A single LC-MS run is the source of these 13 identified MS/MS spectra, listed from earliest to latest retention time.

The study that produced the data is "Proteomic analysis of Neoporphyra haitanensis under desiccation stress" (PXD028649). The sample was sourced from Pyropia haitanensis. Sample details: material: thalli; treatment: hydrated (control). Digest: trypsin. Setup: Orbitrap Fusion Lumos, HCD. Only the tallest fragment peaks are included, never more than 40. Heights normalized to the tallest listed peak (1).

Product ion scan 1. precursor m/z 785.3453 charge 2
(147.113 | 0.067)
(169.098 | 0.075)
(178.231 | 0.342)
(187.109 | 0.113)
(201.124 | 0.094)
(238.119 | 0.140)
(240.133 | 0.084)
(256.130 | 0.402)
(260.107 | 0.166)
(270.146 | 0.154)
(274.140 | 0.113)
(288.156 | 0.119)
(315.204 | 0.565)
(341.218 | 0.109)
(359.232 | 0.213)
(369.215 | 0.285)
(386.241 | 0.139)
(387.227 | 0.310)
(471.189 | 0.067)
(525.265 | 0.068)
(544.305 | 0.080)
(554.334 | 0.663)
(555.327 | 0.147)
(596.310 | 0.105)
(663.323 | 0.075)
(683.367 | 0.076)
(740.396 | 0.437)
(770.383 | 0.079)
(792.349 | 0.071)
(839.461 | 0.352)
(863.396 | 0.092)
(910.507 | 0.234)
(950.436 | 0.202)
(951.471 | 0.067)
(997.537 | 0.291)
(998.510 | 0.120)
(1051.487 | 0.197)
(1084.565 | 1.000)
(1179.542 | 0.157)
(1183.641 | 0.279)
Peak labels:
- y6, 663.323
- y8, 863.396
- y9, 950.436
- y10, 1051.487
- y11, 1179.542
- b3, 260.107
Putative peptide: MAGMQTSAESWGTGR (confidence 0.90)
Explained intensity: 11%
Bonds covered: 6 of 14
Protein match: Uncharacterized protein (I4F81_006008, A0ACC3C032)

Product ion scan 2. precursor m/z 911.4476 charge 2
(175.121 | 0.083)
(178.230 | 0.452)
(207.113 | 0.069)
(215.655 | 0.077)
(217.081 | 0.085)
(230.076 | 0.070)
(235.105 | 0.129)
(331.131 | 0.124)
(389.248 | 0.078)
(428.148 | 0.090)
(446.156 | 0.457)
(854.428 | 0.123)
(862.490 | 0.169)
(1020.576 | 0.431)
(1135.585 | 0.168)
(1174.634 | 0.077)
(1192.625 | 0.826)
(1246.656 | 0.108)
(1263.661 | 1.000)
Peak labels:
- y1, 175.121
- y3, 389.248
- y8, 862.490
- y10, 1020.576
- y11, 1135.585
- y12, 1192.625
- y13, 1263.661
- b2, 217.081
- b3, 331.131
- b4, 446.156
- y12-H2O, 1174.634
- y13-NH3, 1246.656
- b4-H2O, 428.148
- internal ND, 230.076
Putative peptide: DTNDIAGDGTTTATVLTR (confidence 0.99)
Explained intensity: 82%
Bonds covered: 10 of 17
Protein match: Uncharacterized protein (I4F81_002477, A0ACC3BPP5)

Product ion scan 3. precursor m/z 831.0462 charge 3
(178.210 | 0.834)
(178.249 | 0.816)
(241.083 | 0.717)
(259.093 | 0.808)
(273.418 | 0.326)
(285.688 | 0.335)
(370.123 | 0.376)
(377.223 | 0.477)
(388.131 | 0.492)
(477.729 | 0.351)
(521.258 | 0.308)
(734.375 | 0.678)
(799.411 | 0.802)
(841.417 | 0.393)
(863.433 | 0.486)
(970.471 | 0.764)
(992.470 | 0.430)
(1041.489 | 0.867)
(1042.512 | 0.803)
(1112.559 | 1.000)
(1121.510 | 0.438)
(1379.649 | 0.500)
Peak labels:
- y3, 377.223
- y6, 734.375
- y7, 863.433
- y8, 992.470
- y9, 1121.510
- b8, 841.417
- b9, 970.471
- b10, 1041.489
- b10++, 521.258
- b11, 1112.559
- internal EE-H2O, 241.083
- internal EE, 259.093
Putative peptide: SPVVHGTYEAAEEEEEEEVMVK (confidence 0.90)
Explained intensity: 57%
Bonds covered: 9 of 21

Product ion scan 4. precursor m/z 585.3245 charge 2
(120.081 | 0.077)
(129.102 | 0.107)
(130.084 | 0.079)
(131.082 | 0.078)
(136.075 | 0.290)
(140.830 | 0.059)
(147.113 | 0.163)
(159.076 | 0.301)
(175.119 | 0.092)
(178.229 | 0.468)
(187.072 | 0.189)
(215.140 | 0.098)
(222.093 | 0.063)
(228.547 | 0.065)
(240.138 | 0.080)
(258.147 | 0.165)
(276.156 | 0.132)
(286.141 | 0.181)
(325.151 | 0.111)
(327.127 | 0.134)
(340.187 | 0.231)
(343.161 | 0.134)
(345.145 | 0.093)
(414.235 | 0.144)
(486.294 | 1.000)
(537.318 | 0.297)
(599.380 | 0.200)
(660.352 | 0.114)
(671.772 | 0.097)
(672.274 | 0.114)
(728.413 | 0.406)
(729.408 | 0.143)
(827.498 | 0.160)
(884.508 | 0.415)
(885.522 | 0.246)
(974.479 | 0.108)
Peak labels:
- y1, 147.113
- y2, 276.156
- y4, 486.294
- y5, 599.380
- y6, 728.413
- y7, 827.498
- y8, 884.508
- b3, 286.141
- b4, 343.161
- y1-H2O, 129.102
- y1-NH3, 130.084
- b4-H2O, 325.151
- a3, 258.147
- internal EIP, 340.187
Putative peptide: GDLGVEIPIEK (confidence 0.99)
Explained intensity: 51%
Bonds covered: 7 of 10
Protein match: Uncharacterized protein (I4F81_012097, A0ACC3CHH7)

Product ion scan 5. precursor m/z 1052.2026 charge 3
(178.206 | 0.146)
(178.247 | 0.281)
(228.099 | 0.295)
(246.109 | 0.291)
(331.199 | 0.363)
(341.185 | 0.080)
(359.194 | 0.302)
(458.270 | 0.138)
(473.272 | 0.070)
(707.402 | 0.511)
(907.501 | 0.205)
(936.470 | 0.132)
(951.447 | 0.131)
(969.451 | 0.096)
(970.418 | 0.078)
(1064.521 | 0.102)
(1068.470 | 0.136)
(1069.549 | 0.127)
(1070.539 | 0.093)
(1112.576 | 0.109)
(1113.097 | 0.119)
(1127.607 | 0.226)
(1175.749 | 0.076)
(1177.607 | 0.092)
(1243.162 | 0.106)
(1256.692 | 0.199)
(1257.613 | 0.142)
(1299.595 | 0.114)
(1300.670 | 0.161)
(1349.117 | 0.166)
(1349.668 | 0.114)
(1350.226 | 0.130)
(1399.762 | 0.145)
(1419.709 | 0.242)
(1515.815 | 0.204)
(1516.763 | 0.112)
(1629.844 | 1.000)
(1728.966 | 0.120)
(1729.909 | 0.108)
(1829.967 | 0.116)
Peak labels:
- y6, 707.402
- y8, 907.501
- y10, 1127.607
- y12, 1419.709
- y14, 1629.844
- y16, 1829.967
- y20++, 1112.576
- b3, 246.109
- b4, 359.194
- b5, 458.270
- b3-H2O, 228.099
- b4-H2O, 341.185
- a4, 331.199
Putative peptide: TSGIVVDSGDGVTHTVPIYEGYSLPHAVQR (confidence 0.90)
Explained intensity: 53%
Bonds covered: 10 of 29

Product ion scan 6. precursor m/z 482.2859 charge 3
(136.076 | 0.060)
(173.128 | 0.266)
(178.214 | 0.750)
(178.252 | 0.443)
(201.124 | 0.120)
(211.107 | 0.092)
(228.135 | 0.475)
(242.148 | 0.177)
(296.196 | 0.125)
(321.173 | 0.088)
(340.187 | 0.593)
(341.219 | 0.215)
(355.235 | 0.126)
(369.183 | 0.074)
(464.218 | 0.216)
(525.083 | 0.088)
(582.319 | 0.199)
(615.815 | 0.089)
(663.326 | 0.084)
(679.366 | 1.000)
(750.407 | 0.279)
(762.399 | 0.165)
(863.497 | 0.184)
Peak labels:
- y6, 582.319
- y7, 679.366
- y7++, 340.187
- y8, 750.407
- y9, 863.497
- b2, 228.135
- b3, 341.219
- b2-NH3, 211.107
- internal LLQ, 355.235
Putative peptide: LNLLQLAPGGHVGR (confidence 0.90)
Explained intensity: 54%
Bonds covered: 6 of 13
Protein match: Uncharacterized protein (I4F81_006008, A0ACC3C032)

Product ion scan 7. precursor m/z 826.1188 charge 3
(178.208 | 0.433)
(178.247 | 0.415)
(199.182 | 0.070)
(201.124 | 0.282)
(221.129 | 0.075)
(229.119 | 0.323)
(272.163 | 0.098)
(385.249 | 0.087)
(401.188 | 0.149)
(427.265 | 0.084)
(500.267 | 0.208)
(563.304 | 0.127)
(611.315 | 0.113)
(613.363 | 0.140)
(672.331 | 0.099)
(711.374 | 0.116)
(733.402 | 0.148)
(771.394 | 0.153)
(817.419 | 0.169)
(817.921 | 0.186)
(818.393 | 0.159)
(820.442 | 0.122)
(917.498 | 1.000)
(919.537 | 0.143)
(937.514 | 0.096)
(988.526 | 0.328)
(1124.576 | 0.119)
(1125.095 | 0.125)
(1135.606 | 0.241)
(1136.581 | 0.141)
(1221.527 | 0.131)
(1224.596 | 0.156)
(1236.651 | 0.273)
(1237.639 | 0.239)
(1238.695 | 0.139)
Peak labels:
- y5, 563.304
- y7, 733.402
- y8, 820.442
- y9, 917.498
- y10, 988.526
- y11, 1135.606
- y12, 1236.651
- b2, 229.119
- b5, 500.267
- b6, 613.363
- a2, 201.124
- internal TGL, 272.163
- internal PGM(ox)V, 401.188
Putative peptide: VETGLIKPGM(ox)VVTFAPSGLSTEVK (confidence 0.90)
Explained intensity: 50%
Bonds covered: 10 of 23
Protein match: Elongation factor 1-alpha (Q8LPC4)

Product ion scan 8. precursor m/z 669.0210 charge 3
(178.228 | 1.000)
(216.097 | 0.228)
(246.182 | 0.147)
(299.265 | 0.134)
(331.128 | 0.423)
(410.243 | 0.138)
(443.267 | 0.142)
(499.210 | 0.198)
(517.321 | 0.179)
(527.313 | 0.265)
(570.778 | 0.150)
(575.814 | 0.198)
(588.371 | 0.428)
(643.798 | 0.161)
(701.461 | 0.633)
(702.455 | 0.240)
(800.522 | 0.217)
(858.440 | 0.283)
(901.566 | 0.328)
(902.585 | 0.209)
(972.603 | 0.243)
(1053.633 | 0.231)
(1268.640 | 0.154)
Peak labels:
- y2, 246.182
- y6, 588.371
- y7, 701.461
- y8, 800.522
- y9, 901.566
- y10, 972.603
- b2, 216.097
- b3, 331.128
Putative peptide: TNDVAGDGTTTATVLASAIVK (confidence 0.90)
Explained intensity: 42%
Bonds covered: 8 of 20

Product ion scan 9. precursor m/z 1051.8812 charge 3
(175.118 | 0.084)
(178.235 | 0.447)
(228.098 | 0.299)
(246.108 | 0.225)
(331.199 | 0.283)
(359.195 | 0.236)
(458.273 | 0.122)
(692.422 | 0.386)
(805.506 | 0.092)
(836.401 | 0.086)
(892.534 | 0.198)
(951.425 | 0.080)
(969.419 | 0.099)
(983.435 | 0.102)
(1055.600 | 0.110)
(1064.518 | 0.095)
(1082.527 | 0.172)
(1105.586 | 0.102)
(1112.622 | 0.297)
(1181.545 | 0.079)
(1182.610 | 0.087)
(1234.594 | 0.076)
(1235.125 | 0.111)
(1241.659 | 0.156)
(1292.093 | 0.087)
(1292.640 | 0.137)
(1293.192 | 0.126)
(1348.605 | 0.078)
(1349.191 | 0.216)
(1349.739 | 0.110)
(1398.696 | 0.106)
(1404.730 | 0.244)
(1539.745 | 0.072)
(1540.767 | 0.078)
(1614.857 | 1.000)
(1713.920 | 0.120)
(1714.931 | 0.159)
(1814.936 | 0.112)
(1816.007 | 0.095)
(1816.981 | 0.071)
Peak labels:
- y1, 175.118
- y6, 692.422
- y7, 805.506
- y8, 892.534
- y9, 1055.600
- y10, 1112.622
- y11, 1241.659
- y12, 1404.730
- y14, 1614.857
- y15, 1713.920
- b3, 246.108
- b4, 359.195
- b16, 1539.745
- y22-NH3++, 1182.610
- b3-H2O, 228.098
- a4, 331.199
- y15 M+1, 1714.931
Putative peptide: TSGIVLDSGDGVTHTVPIYEGYSLPHAVLR (confidence 0.90)
Explained intensity: 59%
Bonds covered: 12 of 29
Protein match: Uncharacterized protein (I4F81_008167, A0ACC3C7A1)

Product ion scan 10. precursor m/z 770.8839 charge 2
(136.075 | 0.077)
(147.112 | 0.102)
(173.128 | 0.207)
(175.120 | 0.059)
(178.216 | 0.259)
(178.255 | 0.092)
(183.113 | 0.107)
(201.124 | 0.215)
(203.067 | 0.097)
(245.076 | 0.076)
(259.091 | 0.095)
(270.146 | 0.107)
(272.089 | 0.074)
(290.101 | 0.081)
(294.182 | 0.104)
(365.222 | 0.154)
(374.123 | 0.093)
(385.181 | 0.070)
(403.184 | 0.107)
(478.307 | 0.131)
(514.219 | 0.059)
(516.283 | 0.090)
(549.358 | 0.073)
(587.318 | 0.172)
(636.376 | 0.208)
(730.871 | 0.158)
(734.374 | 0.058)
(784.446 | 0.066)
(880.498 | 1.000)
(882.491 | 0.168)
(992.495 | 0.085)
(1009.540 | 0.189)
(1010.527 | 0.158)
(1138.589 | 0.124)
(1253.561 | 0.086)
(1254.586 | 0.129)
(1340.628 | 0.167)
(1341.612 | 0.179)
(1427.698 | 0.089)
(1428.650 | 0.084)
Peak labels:
- y1, 147.112
- y2, 294.182
- y3, 365.222
- y4, 478.307
- y6, 636.376
- y8, 880.498
- y9, 1009.540
- y10, 1138.589
- y12, 1340.628
- b2, 201.124
- b4, 403.184
- y9-NH3, 992.495
- b2-H2O, 183.113
- b3-H2O, 270.146
- b5-H2O, 514.219
- a2, 173.128
- internal SD, 203.067
- internal DE, 245.076
- internal SSD-H2O, 272.089
- internal SSD, 290.101
- internal DEE, 374.123
- internal PFSAL, 516.283
- internal PFSALA, 587.318
Putative peptide: LSSDEEPFSALAFK (confidence 0.99)
Explained intensity: 66%
Bonds covered: 9 of 13
Protein match: Uncharacterized protein (I4F81_001976, A0ACC3BN31)

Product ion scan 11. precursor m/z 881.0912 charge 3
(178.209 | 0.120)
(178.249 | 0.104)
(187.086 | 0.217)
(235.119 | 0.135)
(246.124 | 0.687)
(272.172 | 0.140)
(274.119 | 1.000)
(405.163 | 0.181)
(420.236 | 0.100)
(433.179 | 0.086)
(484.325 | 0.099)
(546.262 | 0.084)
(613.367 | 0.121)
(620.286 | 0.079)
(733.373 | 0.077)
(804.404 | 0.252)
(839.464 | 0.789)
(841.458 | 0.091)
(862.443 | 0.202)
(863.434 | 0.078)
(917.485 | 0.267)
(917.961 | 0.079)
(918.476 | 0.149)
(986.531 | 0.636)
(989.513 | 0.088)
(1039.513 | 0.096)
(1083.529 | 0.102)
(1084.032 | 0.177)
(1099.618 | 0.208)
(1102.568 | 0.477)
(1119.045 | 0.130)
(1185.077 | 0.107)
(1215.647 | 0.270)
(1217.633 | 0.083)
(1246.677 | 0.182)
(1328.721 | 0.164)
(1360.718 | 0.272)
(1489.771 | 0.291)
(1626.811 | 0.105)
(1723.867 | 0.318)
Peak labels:
- y2, 272.172
- y4, 484.325
- y5, 613.367
- y7, 839.464
- y7++, 420.236
- y8, 986.531
- y9, 1099.618
- y10, 1246.677
- y11, 1360.718
- y12, 1489.771
- y13, 1626.811
- y14, 1723.867
- y14++, 862.443
- y18++, 1083.529
- y19++, 1119.045
- b2, 274.119
- b3, 405.163
- y15-NH3++, 917.961
- y17-NH3++, 1039.513
- a2, 246.124
- internal PH, 235.119
- y18++ M+1, 1084.032
Putative peptide: SWMAAQDQPHENFIFPEEVLPR (confidence 0.99)
Explained intensity: 68%
Bonds covered: 14 of 21
Likely co-fragmented peptide: MTAELINAIAIEQGMR (2+), giving b4 433.179, b5 546.262, y5 620.286, y7 804.404, y8 917.485, y10 1102.568, y11 1215.647

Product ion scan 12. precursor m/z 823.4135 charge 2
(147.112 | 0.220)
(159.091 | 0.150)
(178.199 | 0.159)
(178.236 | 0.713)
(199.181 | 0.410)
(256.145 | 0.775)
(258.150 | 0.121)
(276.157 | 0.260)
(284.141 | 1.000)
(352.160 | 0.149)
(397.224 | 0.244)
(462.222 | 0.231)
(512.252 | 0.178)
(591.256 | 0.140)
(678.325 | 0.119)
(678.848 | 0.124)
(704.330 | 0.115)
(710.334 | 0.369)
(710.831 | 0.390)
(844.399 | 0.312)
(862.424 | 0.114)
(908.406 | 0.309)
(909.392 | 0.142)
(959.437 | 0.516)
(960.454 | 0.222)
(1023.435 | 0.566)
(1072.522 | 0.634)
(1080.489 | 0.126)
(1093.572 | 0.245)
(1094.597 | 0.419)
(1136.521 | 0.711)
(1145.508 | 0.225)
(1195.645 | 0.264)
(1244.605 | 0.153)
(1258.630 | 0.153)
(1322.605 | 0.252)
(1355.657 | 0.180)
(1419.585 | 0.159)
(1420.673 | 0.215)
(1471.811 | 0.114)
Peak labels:
- y1, 147.112
- y2, 276.157
- y4, 462.222
- y5, 591.256
- y8, 908.406
- y9, 1023.435
- y10, 1136.521
- y11, 1322.605
- y12++, 710.334
- y2-H2O, 258.150
- y9-CH4SO, 959.437
- y10-CH4SO, 1072.522
- y12-CH4SO, 1355.657
- a2, 199.181
- internal LPW, 397.224
- internal PWLD, 512.252
- W immonium, 159.091
- y12++ M+1, 710.831
Putative peptide: LLPWLDGM(ox)LEADEK (confidence 0.99)
Explained intensity: 49%
Bonds covered: 9 of 13
Protein match: Uncharacterized protein (I4F81_004361, A0ACC3BUR7)

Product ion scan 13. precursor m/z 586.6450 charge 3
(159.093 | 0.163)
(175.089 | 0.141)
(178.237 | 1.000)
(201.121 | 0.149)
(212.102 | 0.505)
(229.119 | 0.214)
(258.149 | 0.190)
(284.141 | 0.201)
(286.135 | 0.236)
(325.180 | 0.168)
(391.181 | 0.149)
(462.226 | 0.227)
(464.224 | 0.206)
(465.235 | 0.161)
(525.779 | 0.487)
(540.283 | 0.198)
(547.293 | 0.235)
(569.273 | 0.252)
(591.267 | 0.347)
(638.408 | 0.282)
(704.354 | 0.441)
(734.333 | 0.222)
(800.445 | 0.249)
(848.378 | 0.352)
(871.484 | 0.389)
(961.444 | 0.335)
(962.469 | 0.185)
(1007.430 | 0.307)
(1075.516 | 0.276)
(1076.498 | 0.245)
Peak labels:
- y3, 391.181
- y4, 462.226
- y5, 591.267
- y6, 704.354
- y9, 1007.430
- b5, 638.408
- y2-H2O, 258.149
- internal PWLDG, 569.273
- W immonium, 159.093
Putative peptide: KLLPWLDGMLEADEK (confidence 0.90)
Explained intensity: 28%
Bonds covered: 6 of 14
Protein match: Uncharacterized protein (I4F81_004361, A0ACC3BUR7)